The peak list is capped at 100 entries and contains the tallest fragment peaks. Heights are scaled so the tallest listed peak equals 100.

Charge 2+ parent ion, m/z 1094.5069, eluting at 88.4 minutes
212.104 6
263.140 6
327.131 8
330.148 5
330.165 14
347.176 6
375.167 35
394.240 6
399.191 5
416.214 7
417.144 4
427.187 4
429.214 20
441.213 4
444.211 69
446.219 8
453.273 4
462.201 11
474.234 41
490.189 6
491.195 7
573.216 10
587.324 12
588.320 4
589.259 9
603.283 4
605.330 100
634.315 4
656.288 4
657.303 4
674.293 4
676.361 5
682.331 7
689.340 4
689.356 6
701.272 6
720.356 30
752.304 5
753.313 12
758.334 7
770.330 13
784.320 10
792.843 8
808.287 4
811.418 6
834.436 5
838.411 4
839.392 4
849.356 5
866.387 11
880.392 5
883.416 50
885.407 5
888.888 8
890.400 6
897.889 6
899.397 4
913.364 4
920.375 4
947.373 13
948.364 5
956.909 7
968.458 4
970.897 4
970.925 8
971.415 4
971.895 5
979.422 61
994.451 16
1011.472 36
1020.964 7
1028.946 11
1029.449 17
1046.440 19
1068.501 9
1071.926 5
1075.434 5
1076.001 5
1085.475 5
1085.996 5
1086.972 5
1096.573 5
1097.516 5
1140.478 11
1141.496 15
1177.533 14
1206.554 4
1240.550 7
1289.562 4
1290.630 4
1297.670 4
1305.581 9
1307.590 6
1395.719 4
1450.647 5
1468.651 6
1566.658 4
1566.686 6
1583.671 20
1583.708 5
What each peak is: 394.240 (y3), 605.330 (y5), 720.356 (y6), 1177.533 (y11), 1305.581 (y12), 330.165 (b3), 444.211 (b4), 656.288 (b6), 770.330 (b7), 883.416 (b8), 1011.472 (b9), 1068.501 (b10), 1240.550 (b12), 1468.651 (b14), 1583.671 (b15), 427.187 (b4-NH3), 753.313 (b7-NH3), 866.387 (b8-NH3), 994.451 (b9-NH3), 1450.647 (b14-H2O), 1566.658 (b15-NH3), 416.214 (a4), 1085.996 (precursor-NH3^2+), 212.104 (internal-NP), 263.140 (internal-YV), 327.131 (internal-NPD), 375.167 (internal-PNY), 474.234 (internal-PNYV), 490.189 (internal-DPNY)
Proposed peptide: TDLNPDNLQGGDDLDPNYVL (99%)
Modifications: none | Formula: C93H142N24O37 | Explained intensity: 52% | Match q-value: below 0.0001

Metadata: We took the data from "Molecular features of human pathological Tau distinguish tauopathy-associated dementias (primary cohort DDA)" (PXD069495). The sample comes from Homo sapiens. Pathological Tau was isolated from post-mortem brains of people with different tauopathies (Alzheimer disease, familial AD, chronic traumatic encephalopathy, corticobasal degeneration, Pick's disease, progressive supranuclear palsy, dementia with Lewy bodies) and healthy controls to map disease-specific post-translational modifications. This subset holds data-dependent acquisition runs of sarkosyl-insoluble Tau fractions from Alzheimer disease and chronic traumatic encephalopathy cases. The sample: material: cerebral cortex; clinical group: Alzheimer disease; extract: sarkosyl-insoluble fraction. The digesting enzyme was trypsin. The mass spectrometer was timsTOF Pro.